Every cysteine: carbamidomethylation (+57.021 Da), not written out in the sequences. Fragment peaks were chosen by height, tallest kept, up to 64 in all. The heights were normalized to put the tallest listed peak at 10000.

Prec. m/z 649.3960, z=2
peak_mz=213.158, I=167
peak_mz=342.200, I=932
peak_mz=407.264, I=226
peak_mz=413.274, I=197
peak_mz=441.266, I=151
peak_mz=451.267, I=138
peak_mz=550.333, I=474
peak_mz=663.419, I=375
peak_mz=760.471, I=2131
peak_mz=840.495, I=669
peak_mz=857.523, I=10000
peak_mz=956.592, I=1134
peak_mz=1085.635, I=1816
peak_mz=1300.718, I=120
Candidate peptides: {"VLEVPPIVYLR": "99%"}
Calculated mass: 1296.7806 Da
Error: -2.4 ppm
Bond coverage: 7 of 10
Protein match: Cytosolic acyl coenzyme A thioester hydrolase (Acot7, Q91V12)
Residues: 174-184
Taxon: Mus musculus
Fragment matches:
* 857.523 = y7
* 760.471 = y6
* 1085.635 = y9
* 956.592 = y8
* 342.200 = b3
* 840.495 = y7-NH3
* 550.333 = y4
* 663.419 = y5
* 407.264 = int. VPPI
* 413.274 = a4
* 213.158 = b2
* 441.266 = b4
* 451.267 = y3

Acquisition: The sample was taken from Mus musculus. Conditions of this sample: material: sperm from caudal epididymis; time: 8 weeks old; multiplexed genotypes: Tmem232 knockout and wild type. Enzyme used for proteolysis: trypsin. Instrument for these spectra: timsTOF Pro. Fragment peaks have been charge-reduced to 1+ wherever their charge could be determined.